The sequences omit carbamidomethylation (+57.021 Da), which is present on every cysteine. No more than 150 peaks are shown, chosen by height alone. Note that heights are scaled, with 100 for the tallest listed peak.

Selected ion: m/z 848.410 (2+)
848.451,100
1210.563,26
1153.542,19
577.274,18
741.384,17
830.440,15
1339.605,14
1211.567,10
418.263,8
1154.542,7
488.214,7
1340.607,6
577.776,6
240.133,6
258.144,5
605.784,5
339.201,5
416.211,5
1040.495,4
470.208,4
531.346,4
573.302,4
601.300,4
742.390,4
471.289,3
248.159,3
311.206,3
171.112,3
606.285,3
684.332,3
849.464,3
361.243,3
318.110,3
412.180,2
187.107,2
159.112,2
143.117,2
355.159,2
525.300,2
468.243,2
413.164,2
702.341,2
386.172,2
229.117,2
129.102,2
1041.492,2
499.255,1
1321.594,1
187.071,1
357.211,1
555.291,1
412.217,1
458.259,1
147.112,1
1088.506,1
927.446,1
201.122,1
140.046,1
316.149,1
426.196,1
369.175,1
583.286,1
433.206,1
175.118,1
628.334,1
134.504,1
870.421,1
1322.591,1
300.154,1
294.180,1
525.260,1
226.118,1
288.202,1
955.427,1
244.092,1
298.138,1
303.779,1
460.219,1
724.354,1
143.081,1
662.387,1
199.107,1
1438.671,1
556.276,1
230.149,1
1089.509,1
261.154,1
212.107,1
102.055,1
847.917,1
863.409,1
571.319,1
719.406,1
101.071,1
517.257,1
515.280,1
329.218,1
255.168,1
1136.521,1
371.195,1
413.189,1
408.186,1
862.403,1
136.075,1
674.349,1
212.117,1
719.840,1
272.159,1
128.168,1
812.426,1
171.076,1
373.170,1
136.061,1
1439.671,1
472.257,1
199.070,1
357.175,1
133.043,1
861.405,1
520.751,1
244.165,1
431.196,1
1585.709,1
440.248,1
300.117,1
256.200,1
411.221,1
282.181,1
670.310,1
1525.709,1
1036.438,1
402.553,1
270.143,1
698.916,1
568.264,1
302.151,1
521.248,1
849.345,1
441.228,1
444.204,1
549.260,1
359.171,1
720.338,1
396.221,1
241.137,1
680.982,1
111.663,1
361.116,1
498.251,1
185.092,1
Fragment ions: y1 +R at 175.118, y2 +L at 288.202, y5 +P[Oxidation]P[Oxidation]G at 571.319, y6 +G at 628.334, y7 +P[Oxidation] at 741.384, y8 +E at 870.421, y9 +G at 927.446, y10 +P[Oxidation] at 1040.495, y10 2+ at 520.751, y11 +P[Oxidation] at 1153.542, y11 2+ at 577.274, y12 +G at 1210.563, y12 2+ at 605.784, y13 +E at 1339.605, y13 2+ at 670.310, y14 +V at 1438.671, y14 2+ at 719.840, y15 +S at 1525.709, b2 +GL at 171.112, b3 +S at 258.144, b4 +V at 357.211, b10 at 955.427, y7-NH3 at 724.354, y11-NH3 at 1136.521, y11-H2O 2+ at 568.264, y13-H2O at 1321.594, b3-H2O at 240.133, b4-H2O at 339.201, b5-H2O at 468.243, b6-H2O at 525.260, a2 at 143.117, a3 at 230.149, a4 at 329.218, internal GP[Oxidation]-CO at 143.081, internal SV-CO at 159.112, internal GP[Oxidation] at 171.076, internal EG at 187.071, internal SV at 187.107, internal LS at 201.122, internal VE at 229.117, internal SVE-H2O at 298.138, internal EGP[Oxidation] at 300.117, internal SVE at 316.149, internal SVEG at 373.170, internal EGP[Oxidation]P[Oxidation] at 413.164, immonium E at 102.055, b3-H2O isotope at 241.137, y10 2+ isotope at 521.248, y11 2+ isotope at 577.776, y12 2+ isotope at 606.285, y14 2+ isotope at 720.338, y7 isotope at 742.390, y10 isotope at 1041.492, y11 isotope at 1154.542, y12 isotope at 1211.567, y13-H2O isotope at 1322.591, y13 isotope at 1340.607, y14 isotope at 1439.671
Proposed sequence: GLSVEGP[Oxidation]P[Oxidation]GEP[Oxidation]GP[Oxidation]P[Oxidation]GLR
Confidence: likely

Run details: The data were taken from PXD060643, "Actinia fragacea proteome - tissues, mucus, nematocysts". Biological source: Actinia fragacea. Conditions of this sample: extract: SDT buffer protein extract, trypsin digest. The peptides result from digestion with trypsin. Which instrument and fragmentation? Q Exactive HF and HCD.